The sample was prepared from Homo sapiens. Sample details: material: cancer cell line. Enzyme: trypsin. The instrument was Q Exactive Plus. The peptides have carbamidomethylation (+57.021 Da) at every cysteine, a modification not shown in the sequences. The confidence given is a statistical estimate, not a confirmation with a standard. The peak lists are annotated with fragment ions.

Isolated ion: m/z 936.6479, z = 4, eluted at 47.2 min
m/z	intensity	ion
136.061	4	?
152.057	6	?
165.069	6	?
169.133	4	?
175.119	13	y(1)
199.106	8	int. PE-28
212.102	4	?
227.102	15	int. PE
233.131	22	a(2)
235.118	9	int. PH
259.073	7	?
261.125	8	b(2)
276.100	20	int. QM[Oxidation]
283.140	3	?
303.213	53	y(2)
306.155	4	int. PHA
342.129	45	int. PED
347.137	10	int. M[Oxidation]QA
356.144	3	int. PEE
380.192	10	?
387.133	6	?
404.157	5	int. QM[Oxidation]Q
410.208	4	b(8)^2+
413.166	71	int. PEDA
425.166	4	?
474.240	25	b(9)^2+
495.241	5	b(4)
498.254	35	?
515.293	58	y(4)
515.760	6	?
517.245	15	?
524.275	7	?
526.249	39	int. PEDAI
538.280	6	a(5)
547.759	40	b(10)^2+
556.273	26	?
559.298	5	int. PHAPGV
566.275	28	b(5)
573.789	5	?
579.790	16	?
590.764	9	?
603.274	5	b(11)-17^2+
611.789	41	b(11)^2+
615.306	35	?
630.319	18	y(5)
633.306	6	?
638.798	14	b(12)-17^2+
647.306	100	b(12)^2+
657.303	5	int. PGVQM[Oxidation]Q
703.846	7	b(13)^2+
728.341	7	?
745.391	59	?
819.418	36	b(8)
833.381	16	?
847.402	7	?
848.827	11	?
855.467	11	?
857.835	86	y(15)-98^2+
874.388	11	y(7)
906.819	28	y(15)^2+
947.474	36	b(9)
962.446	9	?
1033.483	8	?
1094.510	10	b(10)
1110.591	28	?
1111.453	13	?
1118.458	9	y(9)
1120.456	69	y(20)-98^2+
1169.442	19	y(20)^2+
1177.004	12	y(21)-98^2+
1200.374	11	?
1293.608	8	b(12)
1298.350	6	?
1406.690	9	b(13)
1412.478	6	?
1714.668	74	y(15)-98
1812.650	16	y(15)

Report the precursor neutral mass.
Taking the proton mass 1.00728 off the m/z and then multiplying by 4 gives 3742.562 Da.

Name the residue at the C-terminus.
R, that is, arginine.

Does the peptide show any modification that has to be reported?
Yes, specifically oxidation on M1, oxidation on M10 and phosphorylation on S22.

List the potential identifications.
M[Oxidation]LPHAPGVQM[Oxidation]QAIPEDAIPEES[Phospho]GDEDEDDPDKR, 0.99